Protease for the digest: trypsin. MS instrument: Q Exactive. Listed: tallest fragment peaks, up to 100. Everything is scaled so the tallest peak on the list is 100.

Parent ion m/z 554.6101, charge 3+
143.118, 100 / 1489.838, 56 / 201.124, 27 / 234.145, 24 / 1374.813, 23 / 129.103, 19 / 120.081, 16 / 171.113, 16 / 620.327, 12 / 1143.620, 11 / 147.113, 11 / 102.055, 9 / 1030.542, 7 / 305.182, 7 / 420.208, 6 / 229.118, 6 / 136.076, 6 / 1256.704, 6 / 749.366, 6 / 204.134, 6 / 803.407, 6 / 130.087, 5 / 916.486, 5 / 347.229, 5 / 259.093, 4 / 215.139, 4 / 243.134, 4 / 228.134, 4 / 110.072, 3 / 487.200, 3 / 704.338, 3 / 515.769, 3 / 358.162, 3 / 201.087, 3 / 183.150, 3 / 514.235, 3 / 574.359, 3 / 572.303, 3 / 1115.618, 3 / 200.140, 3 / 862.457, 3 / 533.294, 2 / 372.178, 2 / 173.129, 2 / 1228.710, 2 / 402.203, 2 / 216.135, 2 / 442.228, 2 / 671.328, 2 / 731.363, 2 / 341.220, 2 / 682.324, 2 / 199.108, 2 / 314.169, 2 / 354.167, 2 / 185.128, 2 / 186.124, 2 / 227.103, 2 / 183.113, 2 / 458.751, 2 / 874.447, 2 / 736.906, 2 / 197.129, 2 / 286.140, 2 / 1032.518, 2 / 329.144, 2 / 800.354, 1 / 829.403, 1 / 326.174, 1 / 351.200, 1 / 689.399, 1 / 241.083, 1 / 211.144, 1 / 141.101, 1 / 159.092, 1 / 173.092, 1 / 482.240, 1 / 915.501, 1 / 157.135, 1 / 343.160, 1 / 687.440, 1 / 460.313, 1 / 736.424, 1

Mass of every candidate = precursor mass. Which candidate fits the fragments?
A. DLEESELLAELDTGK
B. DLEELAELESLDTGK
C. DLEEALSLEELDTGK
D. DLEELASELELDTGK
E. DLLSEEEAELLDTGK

B, which is DLEELAELESLDTGK. Matched b and y ions: 8 for A, 13 for B, 9 for C, 9 for D and 6 for E.

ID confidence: very high
Assigned peaks:
102.06	imm. E
129.10	y1-H2O
130.09	y1-NH3
147.11	y1
186.12	y2-H2O
201.12	a2
204.13	y2
229.12	b2
305.18	y3
314.17	internal ELA
354.17	internal LEE-H2O
358.16	b3
372.18	internal LEE
402.20	y4-H2O
420.21	y4
487.20	b4
533.29	y5
620.33	y6
671.33	b6
731.36	y7-H2O
749.37	y7
800.35	b7
862.46	y8